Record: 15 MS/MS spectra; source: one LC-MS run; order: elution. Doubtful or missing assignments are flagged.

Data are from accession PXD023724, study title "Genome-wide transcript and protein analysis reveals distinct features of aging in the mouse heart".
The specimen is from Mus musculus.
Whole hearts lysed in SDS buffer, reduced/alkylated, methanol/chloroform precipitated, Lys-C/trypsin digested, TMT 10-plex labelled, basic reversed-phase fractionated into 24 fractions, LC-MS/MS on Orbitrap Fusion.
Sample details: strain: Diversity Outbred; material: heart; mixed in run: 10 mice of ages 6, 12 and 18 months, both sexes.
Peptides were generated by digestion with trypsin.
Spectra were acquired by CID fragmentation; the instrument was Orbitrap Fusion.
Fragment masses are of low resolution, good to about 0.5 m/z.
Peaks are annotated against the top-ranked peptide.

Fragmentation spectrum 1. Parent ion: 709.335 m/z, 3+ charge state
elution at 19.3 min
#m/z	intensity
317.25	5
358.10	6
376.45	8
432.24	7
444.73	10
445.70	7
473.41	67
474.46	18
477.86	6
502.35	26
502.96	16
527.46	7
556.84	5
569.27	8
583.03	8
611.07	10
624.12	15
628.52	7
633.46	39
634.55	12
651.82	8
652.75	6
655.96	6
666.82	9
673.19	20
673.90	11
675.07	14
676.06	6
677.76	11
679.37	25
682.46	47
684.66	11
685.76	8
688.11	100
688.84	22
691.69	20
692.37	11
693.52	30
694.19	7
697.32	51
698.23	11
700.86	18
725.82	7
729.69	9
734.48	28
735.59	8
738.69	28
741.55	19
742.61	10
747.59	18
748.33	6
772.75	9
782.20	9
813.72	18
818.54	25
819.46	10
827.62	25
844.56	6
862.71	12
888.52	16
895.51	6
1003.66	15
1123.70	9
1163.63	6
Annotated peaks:
- 376.45: y1 +K(tmt)
- 473.41: y2 +P
- 633.46: y3 +C(cam)
- 317.25: y3^2
- 734.48: y4 +T
- 1123.70: y7 +C(cam)TQ
- 693.52: y9^2 +M(ox)N(deam)
- 527.46: b2 +(tmt)-C(cam)H
- 628.52: b3 +T
- 741.55: b4 +I
- 888.52: b5 +M(ox)
- 444.73: b5^2
- 1003.66: b6 +N(deam)
- 502.35: b6^2
- 1163.63: b7 +C(cam)
- 747.59: b10^2 +TQT
- 827.62: b11^2 +C(cam)
- 844.56: y5-H2O
- 688.11: b9-H2O^2
- 818.54: b11-H2O^2
- 474.46: y2+i
- 634.55: y3+i
- 735.59: y4+i
- 742.61: b4+i
Possible identities:
  (tmt)-C(cam)HTIM(ox)N(deam)C(cam)TQTC(cam)PK(tmt) | very high

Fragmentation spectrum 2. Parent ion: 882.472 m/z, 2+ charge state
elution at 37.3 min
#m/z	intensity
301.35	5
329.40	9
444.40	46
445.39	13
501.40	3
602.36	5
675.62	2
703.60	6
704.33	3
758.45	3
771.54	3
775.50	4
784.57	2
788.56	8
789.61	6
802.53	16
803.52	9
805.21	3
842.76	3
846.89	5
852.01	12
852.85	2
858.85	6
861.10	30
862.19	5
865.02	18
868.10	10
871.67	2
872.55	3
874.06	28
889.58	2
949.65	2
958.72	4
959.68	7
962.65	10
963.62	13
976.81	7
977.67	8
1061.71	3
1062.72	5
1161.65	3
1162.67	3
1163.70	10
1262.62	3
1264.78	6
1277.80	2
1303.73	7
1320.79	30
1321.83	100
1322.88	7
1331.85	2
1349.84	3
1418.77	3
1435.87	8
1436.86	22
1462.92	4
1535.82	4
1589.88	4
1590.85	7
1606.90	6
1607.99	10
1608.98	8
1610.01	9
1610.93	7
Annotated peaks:
- 788.56: y7
- 962.65: y9 +SS
- 1061.71: y10 +V
- 1320.79: y13 +GTT
- 1435.87: y14 +N(deam)
- 329.40: b1 +(tmt)-V
- 444.40: b2 +N(deam)
- 501.40: b3 +G
- 602.36: b4 +T
- 703.60: b5 +T
- 802.53: b6 +V
- 889.58: b7 +S
- 1589.88: b14
- 771.54: y7-NH3
- 1303.73: y13-NH3
- 1418.77: y14-NH3
- 784.57: b6-H2O
- 871.67: b7-H2O
- 872.55: b7-NH3
- 958.72: b8-H2O
- 959.68: b8-NH3
- 1331.85: b12-NH3
- 301.35: a1
- 675.62: a5
- 445.39: b2+i
- 803.52: b6+i
Possible identities:
  (tmt)-VN(deam)GTTVSSPSTSLQR | very high

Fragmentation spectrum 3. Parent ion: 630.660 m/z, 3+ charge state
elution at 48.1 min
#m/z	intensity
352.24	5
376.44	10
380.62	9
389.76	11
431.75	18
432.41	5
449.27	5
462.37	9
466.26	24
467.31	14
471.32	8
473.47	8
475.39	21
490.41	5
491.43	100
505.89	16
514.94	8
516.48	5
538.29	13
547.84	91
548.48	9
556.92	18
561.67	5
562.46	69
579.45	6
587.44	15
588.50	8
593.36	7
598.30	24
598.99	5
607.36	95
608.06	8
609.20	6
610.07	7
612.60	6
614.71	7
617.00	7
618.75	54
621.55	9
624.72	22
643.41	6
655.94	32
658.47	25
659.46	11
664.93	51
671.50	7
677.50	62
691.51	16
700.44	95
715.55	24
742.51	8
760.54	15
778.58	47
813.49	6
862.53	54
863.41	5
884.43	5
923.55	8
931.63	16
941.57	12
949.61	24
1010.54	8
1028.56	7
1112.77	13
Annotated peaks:
- 376.44: y1 +K(tmt)
- 491.43: y2 +N(deam)
- 562.46: y3 +A
- 677.50: y4 +D
- 778.58: y5 +T
- 941.57: y6 +Y
- 471.32: y6^2
- 1028.56: y7 +S
- 514.94: y7^2
- 617.00: y9^2 +GF
- 516.48: b3 +(tmt)-TGQ
- 587.44: b4 +A
- 658.47: b5 +A
- 715.55: b6 +G
- 862.53: b7 +F
- 431.75: b7^2
- 949.61: b8 +S
- 475.39: b8^2
- 1112.77: b9 +Y
- 556.92: b9^2
- 607.36: b10^2 +T
- 664.93: b11^2 +D
- 700.44: b12^2 +A
- 473.47: y2-H2O
- 760.54: y5-H2O
- 923.55: y6-H2O
- 579.45: y8-H2O^2
- 643.41: y10-H2O^2
- 931.63: b8-H2O
- 547.84: b9-H2O^2
- 655.94: b11-H2O^2
- 691.51: b12-H2O^2
- 863.41: b7+i
Possible identities:
  (tmt)-TGQAAGFSYTDAN(deam)K(tmt) | very high

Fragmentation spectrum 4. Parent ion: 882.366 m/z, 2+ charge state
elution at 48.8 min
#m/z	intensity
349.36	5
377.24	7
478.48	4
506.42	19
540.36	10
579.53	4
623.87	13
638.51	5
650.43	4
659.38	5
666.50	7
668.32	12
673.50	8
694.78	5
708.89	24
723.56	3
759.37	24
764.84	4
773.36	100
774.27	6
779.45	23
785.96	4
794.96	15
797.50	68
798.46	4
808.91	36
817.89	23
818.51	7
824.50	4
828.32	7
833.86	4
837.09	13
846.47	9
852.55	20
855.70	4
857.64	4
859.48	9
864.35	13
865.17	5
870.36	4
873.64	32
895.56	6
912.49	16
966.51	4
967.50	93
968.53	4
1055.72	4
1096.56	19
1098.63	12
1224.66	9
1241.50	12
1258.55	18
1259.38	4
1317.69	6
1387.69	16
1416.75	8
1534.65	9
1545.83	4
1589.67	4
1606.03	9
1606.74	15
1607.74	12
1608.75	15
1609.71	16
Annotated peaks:
- 540.36: y5
- 668.32: y6 +Q
- 797.50: y7 +E
- 912.49: y8 +D
- 1098.63: y10 +GE
- 1258.55: y11 +C(cam)
- 1387.69: y12 +E
- 377.24: b1 +(tmt)-F
- 506.42: b2 +E
- 666.50: b3 +C(cam)
- 723.56: b4 +G
- 852.55: b5 +E
- 967.50: b6 +D
- 1096.56: b7 +E
- 1224.66: b8 +Q
- 1545.83: b11 +VAE(na)
- 650.43: y6-H2O
- 779.45: y7-H2O
- 895.56: y8-NH3
- 1241.50: y11-NH3
- 349.36: a1
- 478.48: a2
- 638.51: a3
- 824.50: a5
- 873.64: precursor-H2O^2
- 798.46: y7+i
- 968.53: b6+i
- 1259.38: y11+i
Possible identities:
  (tmt)-FEC(cam)GEDEQVAEAE with a sodium ion in place of a proton (+21.982 Da) (unlocalised) | high

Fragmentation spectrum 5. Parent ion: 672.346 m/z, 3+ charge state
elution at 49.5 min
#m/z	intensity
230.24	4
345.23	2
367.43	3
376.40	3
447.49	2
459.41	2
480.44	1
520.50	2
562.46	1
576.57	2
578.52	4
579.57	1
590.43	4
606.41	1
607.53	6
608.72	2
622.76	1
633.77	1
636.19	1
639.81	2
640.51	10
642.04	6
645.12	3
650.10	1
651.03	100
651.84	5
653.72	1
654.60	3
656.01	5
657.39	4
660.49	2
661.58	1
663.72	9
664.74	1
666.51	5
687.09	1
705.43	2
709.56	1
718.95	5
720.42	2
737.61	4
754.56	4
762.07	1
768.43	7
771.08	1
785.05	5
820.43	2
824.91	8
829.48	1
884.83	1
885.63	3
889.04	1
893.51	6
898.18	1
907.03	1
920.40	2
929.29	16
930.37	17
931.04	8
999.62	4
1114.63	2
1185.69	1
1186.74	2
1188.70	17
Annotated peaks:
- 376.40: y1 +K(tmt)
- 447.49: y2 +A
- 640.51: y8^2
- 718.95: y10^2 +GV
- 768.43: y11^2 +V
- 824.91: y12^2 +L
- 367.43: b1 +(tmt)-H
- 656.01: b9^2
- 720.42: b10^2 +E
- 785.05: b11^2 +E
- 666.51: precursor-H2O^3
Possible identities:
  (tmt)-HLVGVC(cam)YTEEEAK(tmt) with a sodium ion in place of a proton (+21.982 Da) (unlocalised) | high

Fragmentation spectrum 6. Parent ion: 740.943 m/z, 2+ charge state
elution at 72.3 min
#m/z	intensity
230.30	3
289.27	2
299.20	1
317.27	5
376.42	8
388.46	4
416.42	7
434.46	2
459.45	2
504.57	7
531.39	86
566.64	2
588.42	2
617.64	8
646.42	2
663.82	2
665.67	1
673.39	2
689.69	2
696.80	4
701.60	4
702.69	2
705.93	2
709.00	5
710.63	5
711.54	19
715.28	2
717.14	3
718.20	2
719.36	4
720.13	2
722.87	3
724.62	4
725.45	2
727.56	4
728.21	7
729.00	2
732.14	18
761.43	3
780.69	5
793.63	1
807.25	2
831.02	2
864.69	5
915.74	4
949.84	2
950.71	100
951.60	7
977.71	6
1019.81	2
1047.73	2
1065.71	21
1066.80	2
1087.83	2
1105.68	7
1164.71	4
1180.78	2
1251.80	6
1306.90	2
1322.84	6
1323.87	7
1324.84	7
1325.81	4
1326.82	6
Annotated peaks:
- 376.42: y1 +K(tmt)
- 504.57: y2 +Q
- 617.64: y3 +I
- 780.69: y4 +Y
- 950.71: y6 +GL
- 1065.71: y7 +N(deam)
- 1164.71: y8 +V
- 317.27: b1 +(tmt)-S
- 416.42: b2 +V
- 531.39: b3 +N(deam)
- 701.60: b5 +GL
- 864.69: b6 +Y
- 977.71: b7 +I
- 1105.68: b8 +Q
- 388.46: a2
- 732.14: precursor-H2O^2
- 702.69: b5+i
- 951.60: y6+i
- 1066.80: y7+i
Possible identities:
  (tmt)-SVN(deam)GLYIQK(tmt) | very high

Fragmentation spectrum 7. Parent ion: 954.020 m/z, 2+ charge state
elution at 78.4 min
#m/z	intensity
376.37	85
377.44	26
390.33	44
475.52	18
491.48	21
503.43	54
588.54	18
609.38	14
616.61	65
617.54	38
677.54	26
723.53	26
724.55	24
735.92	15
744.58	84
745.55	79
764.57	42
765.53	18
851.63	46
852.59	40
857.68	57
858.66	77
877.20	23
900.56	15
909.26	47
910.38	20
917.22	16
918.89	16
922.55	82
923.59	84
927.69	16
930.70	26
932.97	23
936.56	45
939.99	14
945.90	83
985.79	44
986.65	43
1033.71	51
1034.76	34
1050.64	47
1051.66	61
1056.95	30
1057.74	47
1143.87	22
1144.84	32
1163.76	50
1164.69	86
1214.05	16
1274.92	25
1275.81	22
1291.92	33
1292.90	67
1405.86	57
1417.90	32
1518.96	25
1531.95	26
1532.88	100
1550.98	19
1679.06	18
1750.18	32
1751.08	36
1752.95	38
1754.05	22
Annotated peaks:
- 376.37: y1 +K(tmt)
- 491.48: y2 +N(deam)
- 677.54: y4 +GE
- 764.57: y5 +S
- 851.63: y6 +S
- 922.55: y7 +A
- 1050.64: y8 +Q
- 1163.76: y9 +I
- 1291.92: y10 +Q
- 390.33: b1 +(tmt)-C(cam)
- 503.43: b2 +L
- 616.61: b3 +L
- 744.58: b4 +Q
- 857.68: b5 +I
- 985.79: b6 +Q
- 1143.87: b8 +AS
- 1531.95: b12
- 475.52: a2
- 588.54: a3
- 377.44: y1+i
- 765.53: y5+i
Possible identities:
  (tmt)-C(cam)LLQIQASSGEN(deam)K(tmt) | very high

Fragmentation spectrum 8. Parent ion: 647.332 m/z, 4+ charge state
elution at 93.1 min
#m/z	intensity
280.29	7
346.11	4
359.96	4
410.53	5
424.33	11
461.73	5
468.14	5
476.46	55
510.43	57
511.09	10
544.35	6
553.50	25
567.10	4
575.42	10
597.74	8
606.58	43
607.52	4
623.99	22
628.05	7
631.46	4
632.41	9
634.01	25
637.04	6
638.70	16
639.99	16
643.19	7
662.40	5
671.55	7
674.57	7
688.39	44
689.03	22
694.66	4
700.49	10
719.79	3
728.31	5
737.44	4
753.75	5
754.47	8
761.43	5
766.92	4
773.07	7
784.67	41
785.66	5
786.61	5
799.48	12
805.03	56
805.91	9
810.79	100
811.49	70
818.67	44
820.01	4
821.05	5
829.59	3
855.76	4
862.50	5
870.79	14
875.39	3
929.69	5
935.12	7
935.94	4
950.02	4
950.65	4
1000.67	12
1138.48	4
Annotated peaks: nothing assigned
Possible identities: unassigned

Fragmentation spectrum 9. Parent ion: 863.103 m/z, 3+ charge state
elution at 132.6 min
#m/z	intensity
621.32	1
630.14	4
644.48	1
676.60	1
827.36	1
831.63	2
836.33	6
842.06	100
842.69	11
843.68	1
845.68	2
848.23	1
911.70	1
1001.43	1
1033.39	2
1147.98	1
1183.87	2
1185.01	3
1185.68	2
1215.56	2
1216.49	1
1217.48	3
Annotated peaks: nothing assigned
Possible identities:
  (tmt)-ATSNVFAM(ox)FDQSQIQEFK(tmt) with a sodium ion in place of a proton (+21.982 Da) (unlocalised) | low

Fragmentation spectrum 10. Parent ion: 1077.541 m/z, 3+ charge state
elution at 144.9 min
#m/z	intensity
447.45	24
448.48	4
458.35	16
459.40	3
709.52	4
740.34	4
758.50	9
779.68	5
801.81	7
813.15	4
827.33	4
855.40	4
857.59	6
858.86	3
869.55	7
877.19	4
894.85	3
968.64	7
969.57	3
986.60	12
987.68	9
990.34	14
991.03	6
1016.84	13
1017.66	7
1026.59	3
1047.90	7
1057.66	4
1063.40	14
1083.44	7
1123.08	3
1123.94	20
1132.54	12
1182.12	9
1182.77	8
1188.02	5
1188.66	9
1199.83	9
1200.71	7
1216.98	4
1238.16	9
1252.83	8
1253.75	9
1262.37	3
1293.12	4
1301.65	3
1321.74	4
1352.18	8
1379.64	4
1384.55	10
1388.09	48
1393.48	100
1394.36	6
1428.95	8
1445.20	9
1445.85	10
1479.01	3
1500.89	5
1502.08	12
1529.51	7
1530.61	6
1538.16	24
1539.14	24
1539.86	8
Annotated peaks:
- 447.45: y2 +AK(tmt)
- 709.52: y4 +FD
- 869.55: y5 +C(cam)
- 1016.84: y16^2
- 458.35: b2 +(tmt)-ID
- 758.50: b5 +ATQ
- 857.59: b6 +V
- 986.60: b7 +E
- 1199.83: b9 +VN
- 990.34: b16^2
- 1132.54: b19^2 +GQV
- 1182.77: b9-NH3
- 1057.66: a8
- 448.48: y2+i
- 459.40: b2+i
- 987.68: b7+i
- 1200.71: b9+i
Possible identities:
  (tmt)-IDATQVEVNPFGETPEGQVVC(cam)FDAK(tmt) and a sodium ion in place of a proton (+21.982 Da), position not fixed by the fragments | high

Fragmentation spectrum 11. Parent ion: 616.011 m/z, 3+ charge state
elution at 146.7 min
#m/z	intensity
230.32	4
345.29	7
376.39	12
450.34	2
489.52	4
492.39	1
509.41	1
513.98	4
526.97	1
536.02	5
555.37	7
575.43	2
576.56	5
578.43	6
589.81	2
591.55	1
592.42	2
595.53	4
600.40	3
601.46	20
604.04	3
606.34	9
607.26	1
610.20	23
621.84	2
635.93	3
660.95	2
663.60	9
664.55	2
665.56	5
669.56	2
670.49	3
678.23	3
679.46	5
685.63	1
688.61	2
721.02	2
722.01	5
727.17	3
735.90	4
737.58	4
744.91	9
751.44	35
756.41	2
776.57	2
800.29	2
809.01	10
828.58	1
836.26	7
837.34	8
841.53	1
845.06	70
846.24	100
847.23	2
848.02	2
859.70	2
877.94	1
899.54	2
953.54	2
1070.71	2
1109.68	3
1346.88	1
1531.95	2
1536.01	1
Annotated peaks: nothing assigned
Possible identities: unassigned

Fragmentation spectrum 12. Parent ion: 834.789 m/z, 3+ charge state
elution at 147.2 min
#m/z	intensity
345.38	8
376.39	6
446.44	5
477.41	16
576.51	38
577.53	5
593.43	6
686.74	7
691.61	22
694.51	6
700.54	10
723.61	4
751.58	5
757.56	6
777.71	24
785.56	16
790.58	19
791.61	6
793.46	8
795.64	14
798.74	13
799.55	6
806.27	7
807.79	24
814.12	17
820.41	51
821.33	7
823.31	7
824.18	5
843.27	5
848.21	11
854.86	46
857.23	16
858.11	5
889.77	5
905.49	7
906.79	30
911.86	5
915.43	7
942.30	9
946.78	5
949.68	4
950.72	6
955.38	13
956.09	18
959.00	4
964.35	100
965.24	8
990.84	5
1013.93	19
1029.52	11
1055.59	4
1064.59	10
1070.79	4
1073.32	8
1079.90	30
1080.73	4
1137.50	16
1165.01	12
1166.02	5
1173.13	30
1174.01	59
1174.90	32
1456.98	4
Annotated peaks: nothing assigned
Possible identities: none found

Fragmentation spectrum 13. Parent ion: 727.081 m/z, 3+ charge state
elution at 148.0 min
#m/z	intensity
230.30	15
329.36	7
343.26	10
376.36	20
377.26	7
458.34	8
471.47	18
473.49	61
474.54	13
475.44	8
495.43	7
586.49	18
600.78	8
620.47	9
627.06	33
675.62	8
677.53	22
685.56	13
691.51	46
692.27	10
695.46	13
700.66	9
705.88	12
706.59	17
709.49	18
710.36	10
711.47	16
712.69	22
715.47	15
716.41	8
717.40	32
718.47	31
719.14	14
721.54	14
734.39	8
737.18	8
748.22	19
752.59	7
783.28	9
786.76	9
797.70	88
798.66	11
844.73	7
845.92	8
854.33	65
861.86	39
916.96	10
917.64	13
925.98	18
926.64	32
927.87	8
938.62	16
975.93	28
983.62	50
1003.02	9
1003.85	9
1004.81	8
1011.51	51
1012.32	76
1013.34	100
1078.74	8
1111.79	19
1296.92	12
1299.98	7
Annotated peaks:
- 376.36: y1 +K(tmt)
- 473.49: y2 +P
- 586.49: y3 +I
- 685.56: y4 +V
- 343.26: y4^2
- 1078.74: y7 +E(na)EI
- 675.62: y10^2 +TGI
- 861.86: y14^2
- 925.98: y15^2 +E
- 329.36: b1 +(tmt)-V
- 458.34: b2 +E
- 717.40: b5 +GSD
- 627.06: b10^2
- 691.51: b11^2 +E
- 748.22: b12^2 +I
- 797.70: b13^2 +V
- 854.33: b14^2 +I
- 721.54: precursor-H2O^3
- 377.26: y1+i
- 474.54: y2+i
Possible identities:
  (tmt)-VEGSDITGIEEIVIPK(tmt) and a sodium ion in place of a proton (+21.982 Da), position not fixed by the fragments | high

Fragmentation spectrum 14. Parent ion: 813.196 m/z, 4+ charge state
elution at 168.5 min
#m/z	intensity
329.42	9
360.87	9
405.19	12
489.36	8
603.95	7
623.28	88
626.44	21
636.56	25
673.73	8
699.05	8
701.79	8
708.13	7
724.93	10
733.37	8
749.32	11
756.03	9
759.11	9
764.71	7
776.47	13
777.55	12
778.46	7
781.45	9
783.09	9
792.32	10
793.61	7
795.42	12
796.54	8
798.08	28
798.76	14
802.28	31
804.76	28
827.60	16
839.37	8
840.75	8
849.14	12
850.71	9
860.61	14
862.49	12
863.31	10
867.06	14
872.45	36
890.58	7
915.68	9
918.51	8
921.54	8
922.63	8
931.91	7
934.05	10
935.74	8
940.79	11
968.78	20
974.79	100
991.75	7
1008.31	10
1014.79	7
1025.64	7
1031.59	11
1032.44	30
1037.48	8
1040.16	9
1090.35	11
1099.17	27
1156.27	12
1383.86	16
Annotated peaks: nothing assigned
Possible identities: not identified

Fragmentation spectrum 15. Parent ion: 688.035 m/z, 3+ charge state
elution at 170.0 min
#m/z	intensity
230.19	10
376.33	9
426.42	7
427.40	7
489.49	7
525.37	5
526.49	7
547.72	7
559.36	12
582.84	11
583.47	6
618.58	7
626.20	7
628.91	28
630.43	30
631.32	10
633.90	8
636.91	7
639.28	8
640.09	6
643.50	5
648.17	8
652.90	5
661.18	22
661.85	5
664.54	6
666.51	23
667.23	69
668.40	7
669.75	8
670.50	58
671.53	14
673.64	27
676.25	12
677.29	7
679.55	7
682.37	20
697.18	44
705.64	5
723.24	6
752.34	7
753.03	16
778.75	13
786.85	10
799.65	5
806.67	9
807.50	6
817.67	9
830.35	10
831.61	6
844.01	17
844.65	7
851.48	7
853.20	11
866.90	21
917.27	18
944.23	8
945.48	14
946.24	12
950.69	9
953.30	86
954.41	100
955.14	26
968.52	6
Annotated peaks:
- 376.33: y1 +K(tmt)
- 670.50: y3 +YM
- 752.34: y11^2
- 866.90: y13^2 +VE
- 559.36: b3 +(tmt)-TVE
- 830.35: b6 +EAA
- 697.18: b11^2
- 778.75: b12^2 +Y
- 844.01: b13^2 +M
- 682.37: precursor-H2O^3
- 671.53: y3+i
Possible identities:
  (tmt)-TVEEAAQLALDYMK(tmt), carrying a sodium ion in place of a proton (+21.982 Da) at an undetermined site | very low